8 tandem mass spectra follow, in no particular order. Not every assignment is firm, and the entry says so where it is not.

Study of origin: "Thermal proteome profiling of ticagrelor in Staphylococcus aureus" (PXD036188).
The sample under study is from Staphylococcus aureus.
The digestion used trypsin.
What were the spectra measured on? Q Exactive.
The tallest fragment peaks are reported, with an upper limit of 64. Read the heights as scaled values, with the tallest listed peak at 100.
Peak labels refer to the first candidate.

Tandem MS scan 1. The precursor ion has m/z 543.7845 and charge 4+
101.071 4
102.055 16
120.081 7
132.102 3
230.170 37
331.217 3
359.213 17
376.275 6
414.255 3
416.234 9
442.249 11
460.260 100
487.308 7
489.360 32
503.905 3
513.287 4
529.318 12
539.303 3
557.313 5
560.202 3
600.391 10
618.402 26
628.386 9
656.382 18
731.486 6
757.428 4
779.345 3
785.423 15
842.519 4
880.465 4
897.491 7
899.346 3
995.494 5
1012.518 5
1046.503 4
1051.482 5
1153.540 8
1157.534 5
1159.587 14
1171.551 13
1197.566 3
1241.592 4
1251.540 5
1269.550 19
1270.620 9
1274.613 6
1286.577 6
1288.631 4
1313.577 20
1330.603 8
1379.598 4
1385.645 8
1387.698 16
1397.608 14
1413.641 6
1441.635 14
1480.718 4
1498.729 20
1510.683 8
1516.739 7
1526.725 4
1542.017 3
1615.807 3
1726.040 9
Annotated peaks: b2 (460.260); cleaved tag (230.170); y2 (489.360); y3 (618.402); y10-H2O (1498.729); b9 (1313.577); b4 (656.382); b1 (359.213); imm(E) (102.055); y9 (1387.698); b5 (785.423); b10 (1441.635); y7 (1159.587); a3 (529.318); b2-H2O (442.249); y3-H2O (600.391); a4 (628.386); y8-H2O (1270.620); imm(F) (120.081); y10 (1516.739); internal EK[TMT6plex] (487.308); y4 (731.486); a10 (1413.641); y6 (1012.518); b3 (557.313); y6-NH3 (995.494); y8 (1288.631); imm(Q) (101.071); a5 (757.428); y5-NH3 (842.519); y11 (1615.807); y1 (132.102); a1 (331.217); b3-H2O (539.303)
First choice: [TMT6plex]-ETPVEVEFDQIEK[TMT6plex]L with a calcium ion in place of two protons (+37.947 Da); the site is not settled
Estimated probability: 0.90
Competing matches: none
Protein match: Transcription termination/antitermination protein NusG (nusG, P0A095)

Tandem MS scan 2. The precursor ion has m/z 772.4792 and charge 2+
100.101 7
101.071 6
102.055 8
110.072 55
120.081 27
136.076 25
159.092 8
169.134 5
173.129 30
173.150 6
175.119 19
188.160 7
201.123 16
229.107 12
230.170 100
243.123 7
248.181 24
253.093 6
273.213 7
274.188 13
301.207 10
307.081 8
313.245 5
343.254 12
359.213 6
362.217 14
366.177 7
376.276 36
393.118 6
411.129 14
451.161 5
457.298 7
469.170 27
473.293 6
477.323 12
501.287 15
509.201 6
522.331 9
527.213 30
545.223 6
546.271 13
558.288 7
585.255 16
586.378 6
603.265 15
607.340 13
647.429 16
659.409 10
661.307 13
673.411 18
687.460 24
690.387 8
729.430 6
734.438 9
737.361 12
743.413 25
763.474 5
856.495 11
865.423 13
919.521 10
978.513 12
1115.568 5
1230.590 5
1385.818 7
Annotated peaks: cleaved tag (230.170); y1 (376.276); b5 (743.413); y4 (687.460); b3 (501.287); y2 (477.323); b6 (856.495); b1 (301.207); imm(E) (102.055); a1 (273.213); a3 (473.293)
First choice: [TMT6plex]-AAELELPLTK[TMT6plex] via the M+1 peak
Estimated probability: 0.99
Competing matches: none
Modifications: a TMT 6/10/11-plex tag on the N-terminus and a TMT 6/10/11-plex tag on K10

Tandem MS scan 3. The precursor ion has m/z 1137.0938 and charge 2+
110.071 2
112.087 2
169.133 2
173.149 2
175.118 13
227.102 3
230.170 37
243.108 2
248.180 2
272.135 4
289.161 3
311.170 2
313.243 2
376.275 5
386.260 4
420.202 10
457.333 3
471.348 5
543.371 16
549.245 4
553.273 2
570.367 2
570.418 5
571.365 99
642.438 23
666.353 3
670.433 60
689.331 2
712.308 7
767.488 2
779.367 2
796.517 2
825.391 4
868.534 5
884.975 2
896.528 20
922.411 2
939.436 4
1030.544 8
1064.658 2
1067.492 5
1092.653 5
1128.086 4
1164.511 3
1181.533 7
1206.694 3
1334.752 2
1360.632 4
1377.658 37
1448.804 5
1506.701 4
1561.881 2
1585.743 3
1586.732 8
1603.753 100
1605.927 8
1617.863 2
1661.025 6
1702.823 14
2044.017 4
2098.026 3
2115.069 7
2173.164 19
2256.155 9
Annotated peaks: y13 (1603.753); b2 (571.365); b3 (670.433); cleaved tag (230.170); y11 (1377.658); a3 (642.438); b5 (896.528); a2 (543.371); y14 (1702.823); y1 (175.118); y3 (420.202); y13-NH3 (1586.732); y5 (712.308); y9 (1181.533); b7 (1092.653); b10 (1448.804); a5 (868.534); y8 (1067.492); y7 (939.436); prec-H2O++ (1128.086); y4 (549.245); y6 (825.391); y11-NH3 (1360.632); y12 (1506.701); y2-NH3 (272.135); internal PVNQNI (666.353); b8 (1206.694); y13-H2O (1585.743); y9-NH3 (1164.511); y2 (289.161); internal PE (227.102); y7-NH3 (922.411); imm(R-NH3) (112.087); b11 (1561.881); internal PVN (311.170); y11++ (689.331); b9 (1334.752); internal PVNQN (553.273); b4 (767.488); a7 (1064.658); internal NQ (243.108)
First choice: [TMT6plex]-LK[Succinyl]VPEPVNQNIYEMNR
Estimated probability: 0.90
Competing matches: none
Modifications: a TMT 6/10/11-plex tag on the N-terminus and succinylation on K2

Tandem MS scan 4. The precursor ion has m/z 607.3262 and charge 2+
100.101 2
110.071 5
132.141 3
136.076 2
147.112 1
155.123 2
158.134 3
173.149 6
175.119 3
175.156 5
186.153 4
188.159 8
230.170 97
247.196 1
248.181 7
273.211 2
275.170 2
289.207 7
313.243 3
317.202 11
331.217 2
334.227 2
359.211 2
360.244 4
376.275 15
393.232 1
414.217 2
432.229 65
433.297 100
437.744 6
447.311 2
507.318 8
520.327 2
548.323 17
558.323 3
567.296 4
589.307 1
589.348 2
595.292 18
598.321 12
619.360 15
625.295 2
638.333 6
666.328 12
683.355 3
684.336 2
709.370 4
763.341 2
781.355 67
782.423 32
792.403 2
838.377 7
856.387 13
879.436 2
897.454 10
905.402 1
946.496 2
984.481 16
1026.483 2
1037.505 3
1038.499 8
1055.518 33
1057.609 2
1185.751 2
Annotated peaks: y2 (433.297); cleaved tag (230.170); b5 (781.355); b2 (432.229); y5 (782.423); b3 (595.292); y3 (548.323); y4 (619.360); y1 (376.275); b4 (666.328); prec-H2O++ (598.321); b1 (317.202); y6 (897.454); a1 (289.207); b6 (838.377); a4 (638.333); a3 (567.296); imm(Y) (136.076); b2-H2O (414.217); y6-H2O (879.436); b5-H2O (763.341)
First choice: [TMT6plex]-SDYAN[Deamidated]GK[TMT6plex]
Estimated probability: 0.99
Competing matches: none
Modifications: a TMT 6/10/11-plex tag on the N-terminus, deamidation on N5 and a TMT 6/10/11-plex tag on K7

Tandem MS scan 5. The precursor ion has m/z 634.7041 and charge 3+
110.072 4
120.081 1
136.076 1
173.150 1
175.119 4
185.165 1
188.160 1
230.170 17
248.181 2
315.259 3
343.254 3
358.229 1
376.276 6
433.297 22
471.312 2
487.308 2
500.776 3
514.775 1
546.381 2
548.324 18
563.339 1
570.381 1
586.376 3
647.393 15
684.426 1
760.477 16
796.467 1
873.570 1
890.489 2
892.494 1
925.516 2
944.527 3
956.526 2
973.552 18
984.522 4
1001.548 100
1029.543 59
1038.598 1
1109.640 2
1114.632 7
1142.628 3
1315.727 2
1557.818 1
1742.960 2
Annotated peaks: cleaved tag (230.170); y1 (175.119); b1 (343.254); b4 (586.376); a1 (315.259); y5 (890.489); b3 (487.308)
First choice: [TMT6plex]-ISGVPIVDNK[TMT6plex]EDR via the M+2 peak
Estimated probability: 0.70
Competing matches: none

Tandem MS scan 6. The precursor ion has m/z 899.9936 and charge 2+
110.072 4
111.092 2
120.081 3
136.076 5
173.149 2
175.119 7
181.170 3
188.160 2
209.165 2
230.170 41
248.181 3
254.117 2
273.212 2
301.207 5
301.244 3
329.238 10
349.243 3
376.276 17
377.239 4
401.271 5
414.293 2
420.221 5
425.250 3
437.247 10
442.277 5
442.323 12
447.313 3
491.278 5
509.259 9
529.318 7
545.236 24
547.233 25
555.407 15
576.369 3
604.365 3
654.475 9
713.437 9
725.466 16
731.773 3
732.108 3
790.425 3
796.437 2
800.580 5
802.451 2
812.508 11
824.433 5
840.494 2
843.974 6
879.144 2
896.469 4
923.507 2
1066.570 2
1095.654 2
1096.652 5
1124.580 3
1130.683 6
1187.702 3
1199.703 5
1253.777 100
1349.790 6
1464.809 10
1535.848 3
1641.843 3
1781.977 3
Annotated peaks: cleaved tag (230.170); y1 (376.276); b2 (491.278); imm(Y) (136.076); b1 (377.239); b5 (896.469); y2 (447.313); b7 (1124.580); a1 (349.243); y5 (790.425); imm(F) (120.081); a3 (576.369); b3 (604.365); y7 (1066.570)
First choice: [TMT6plex]-FNLEYIN[Deamidated]NNAK[TMT6plex]
Estimated probability: 0.85
Competing matches: none
Modifications: a TMT 6/10/11-plex tag on the N-terminus, deamidation on N7 and a TMT 6/10/11-plex tag on K11

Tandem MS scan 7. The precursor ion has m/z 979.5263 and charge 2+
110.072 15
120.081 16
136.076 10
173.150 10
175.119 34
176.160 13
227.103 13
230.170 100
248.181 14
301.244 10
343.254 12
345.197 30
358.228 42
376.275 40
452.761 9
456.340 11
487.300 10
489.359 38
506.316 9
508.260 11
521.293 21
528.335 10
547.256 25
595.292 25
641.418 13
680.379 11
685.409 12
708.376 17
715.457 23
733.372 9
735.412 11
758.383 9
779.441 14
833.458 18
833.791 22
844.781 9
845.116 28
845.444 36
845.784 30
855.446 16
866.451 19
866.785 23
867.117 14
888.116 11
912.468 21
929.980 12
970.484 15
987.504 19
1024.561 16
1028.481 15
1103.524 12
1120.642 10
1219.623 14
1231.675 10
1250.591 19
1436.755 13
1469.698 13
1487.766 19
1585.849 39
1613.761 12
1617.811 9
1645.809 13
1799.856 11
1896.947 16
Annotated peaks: cleaved tag (230.170); b1 (358.228); y1 (376.275); y2 (489.359); b2 (521.293); y10 (1436.755); imm(Y) (136.076); b4 (733.372)
First choice: [TMT6plex]-QYPDMYINVDLK[TMT6plex] via the M+1 peak
Estimated probability: 0.50
Competing matches: none

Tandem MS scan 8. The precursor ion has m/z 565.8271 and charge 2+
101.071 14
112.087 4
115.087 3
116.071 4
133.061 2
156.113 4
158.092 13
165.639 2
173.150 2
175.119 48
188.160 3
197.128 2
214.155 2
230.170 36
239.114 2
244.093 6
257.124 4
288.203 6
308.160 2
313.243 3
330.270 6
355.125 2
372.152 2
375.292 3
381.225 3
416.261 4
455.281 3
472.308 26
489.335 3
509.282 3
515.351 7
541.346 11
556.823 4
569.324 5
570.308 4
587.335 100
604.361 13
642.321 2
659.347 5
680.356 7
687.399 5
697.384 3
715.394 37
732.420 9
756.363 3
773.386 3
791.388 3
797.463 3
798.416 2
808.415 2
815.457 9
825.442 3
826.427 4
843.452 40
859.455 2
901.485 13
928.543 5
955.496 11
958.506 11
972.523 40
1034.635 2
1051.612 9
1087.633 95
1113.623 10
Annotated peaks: b3 (587.335); y1 (175.119); b5 (843.452); b4 (715.394); cleaved tag (230.170); b2 (472.308); imm(Q) (101.071); y1-NH3 (158.092); a5 (815.457); y2 (288.203); a1 (330.270); internal DQ (244.093); y5 (659.347); b3-H2O (569.324); a4 (687.399); imm(R-NH3) (112.087); y3 (416.261); prec-H2O++ (556.823); b3-NH3 (570.308); internal QQ (257.124); b5-NH3 (826.427); y6 (773.386); b2-NH3 (455.281); b4-H2O (697.384); y6-NH3 (756.363); b5-H2O (825.442); y5-NH3 (642.321); internal DQQ (372.152)
First choice: K[TMT6plex]NDQQIR
Estimated probability: 0.65
Competing matches: [TMT6plex]-KNDQQIR - 0.25
The site of the modification is ambiguous.
Protein match: Large ribosomal subunit protein uL1 (rplA, P66091)